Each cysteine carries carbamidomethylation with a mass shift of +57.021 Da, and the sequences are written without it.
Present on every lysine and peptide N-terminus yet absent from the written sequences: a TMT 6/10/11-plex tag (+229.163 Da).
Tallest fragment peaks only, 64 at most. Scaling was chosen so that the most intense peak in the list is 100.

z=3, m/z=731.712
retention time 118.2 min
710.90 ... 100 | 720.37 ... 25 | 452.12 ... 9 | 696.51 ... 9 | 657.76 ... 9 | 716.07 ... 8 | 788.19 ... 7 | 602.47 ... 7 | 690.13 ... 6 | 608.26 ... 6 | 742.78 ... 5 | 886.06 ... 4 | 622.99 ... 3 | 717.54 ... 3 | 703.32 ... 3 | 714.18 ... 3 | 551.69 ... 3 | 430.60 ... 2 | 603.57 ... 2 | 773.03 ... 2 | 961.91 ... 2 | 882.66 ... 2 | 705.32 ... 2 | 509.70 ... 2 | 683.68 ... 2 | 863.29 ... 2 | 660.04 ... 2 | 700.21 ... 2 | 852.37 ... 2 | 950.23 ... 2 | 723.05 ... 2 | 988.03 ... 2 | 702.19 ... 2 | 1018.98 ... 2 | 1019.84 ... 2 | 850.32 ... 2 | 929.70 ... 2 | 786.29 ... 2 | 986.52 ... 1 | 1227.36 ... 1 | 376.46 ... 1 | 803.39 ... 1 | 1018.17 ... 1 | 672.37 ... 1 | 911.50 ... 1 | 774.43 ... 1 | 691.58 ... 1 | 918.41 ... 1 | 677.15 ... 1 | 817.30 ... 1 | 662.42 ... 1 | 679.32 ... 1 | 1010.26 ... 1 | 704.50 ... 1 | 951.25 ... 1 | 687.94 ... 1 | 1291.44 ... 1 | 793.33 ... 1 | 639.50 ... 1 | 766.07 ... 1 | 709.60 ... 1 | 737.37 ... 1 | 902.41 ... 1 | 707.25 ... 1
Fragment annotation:
  452.12 y7++
  882.66 y14++
Top candidate: EAPYM(ox)LPEDVFVERPR
Confidence in the match: 0.90
PTMs: oxidation on M5 | Molecular formula: C96[13C]4H154N23[15N]O29S | Theoretical neutral mass: 2192.1139 Da | Intensity explained: 4% | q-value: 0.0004 | Protein's organism: Homo sapiens | Observed mass: 2192.114 Da

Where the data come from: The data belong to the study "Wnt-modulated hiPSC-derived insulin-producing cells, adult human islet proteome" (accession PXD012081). The sample was taken from Homo sapiens. Experimental condition: run type: fraction series; material: hiPSC-derived pancreatic endocrine cells and adult pancreatic islets (mixed in TMT pool); extract: basic pH reversed-phase peptide fraction. The proteins had been digested by trypsin. MS2 spectra: CID, acquired on Orbitrap Fusion. Fragment tolerance: 0.5 m/z.